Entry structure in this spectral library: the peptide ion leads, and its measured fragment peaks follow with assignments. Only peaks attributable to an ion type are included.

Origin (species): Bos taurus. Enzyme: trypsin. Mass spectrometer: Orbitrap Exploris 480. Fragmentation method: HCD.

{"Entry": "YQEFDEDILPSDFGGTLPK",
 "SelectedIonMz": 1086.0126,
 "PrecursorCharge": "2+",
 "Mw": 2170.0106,
 "peak_list": [
  {"mz": 120.081, "int": 19, "label": "immonium F"},
  {"mz": 136.076, "int": 47, "label": "immonium Y"},
  {"mz": 147.113, "int": 6, "label": "y1"},
  {"mz": 244.166, "int": 19, "label": "y2"},
  {"mz": 258.108, "int": 8, "label": "int. QE"},
  {"mz": 275.102, "int": 12, "label": "b2-NH3"},
  {"mz": 292.129, "int": 36, "label": "b2"},
  {"mz": 360.104, "int": 6, "label": "int. DED"},
  {"mz": 421.172, "int": 25, "label": "b3"},
  {"mz": 572.340, "int": 6, "label": "y6"},
  {"mz": 719.409, "int": 16, "label": "y7"},
  {"mz": 927.334, "int": 6, "label": "b7"},
  {"mz": 1000.515, "int": 5, "label": "y10-H2O"},
  {"mz": 1018.520, "int": 100, "label": "y10"},
  {"mz": 1131.604, "int": 36, "label": "y11"},
  {"mz": 1244.691, "int": 9, "label": "y12"},
  {"mz": 1359.714, "int": 14, "label": "y13"},
  {"mz": 1488.762, "int": 6, "label": "y14"},
  {"mz": 1603.778, "int": 8, "label": "y15"}
]}
Est. probability: 99%

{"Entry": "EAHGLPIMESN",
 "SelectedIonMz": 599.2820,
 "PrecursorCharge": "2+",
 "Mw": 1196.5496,
 "peak_list": [
  {"mz": 110.071, "int": 62, "label": "immonium H"},
  {"mz": 133.061, "int": 100, "label": "y1"},
  {"mz": 203.066, "int": 34, "label": "y2-NH3"},
  {"mz": 220.093, "int": 55, "label": "y2"},
  {"mz": 381.250, "int": 34, "label": "int. GLPI"},
  {"mz": 395.167, "int": 35, "label": "b4"},
  {"mz": 480.257, "int": 26, "label": "a5"},
  {"mz": 508.251, "int": 70, "label": "b5"},
  {"mz": 718.390, "int": 41, "label": "b7"},
  {"mz": 849.428, "int": 20, "label": "b8"}
]}
Est. probability: 99%

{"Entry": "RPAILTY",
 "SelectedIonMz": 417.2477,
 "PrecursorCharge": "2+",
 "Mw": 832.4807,
 "peak_list": [
  {"mz": 136.076, "int": 89, "label": "immonium Y"},
  {"mz": 182.081, "int": 100, "label": "y1"},
  {"mz": 283.129, "int": 38, "label": "y2"},
  {"mz": 325.198, "int": 20, "label": "b3"},
  {"mz": 410.287, "int": 37, "label": "a4"},
  {"mz": 438.282, "int": 80, "label": "b4"},
  {"mz": 523.371, "int": 73, "label": "a5"},
  {"mz": 551.366, "int": 88, "label": "b5"},
  {"mz": 624.419, "int": 41, "label": "a6"},
  {"mz": 634.404, "int": 28, "label": "b6-H2O"},
  {"mz": 652.414, "int": 36, "label": "b6"}
]}
Est. probability: 95%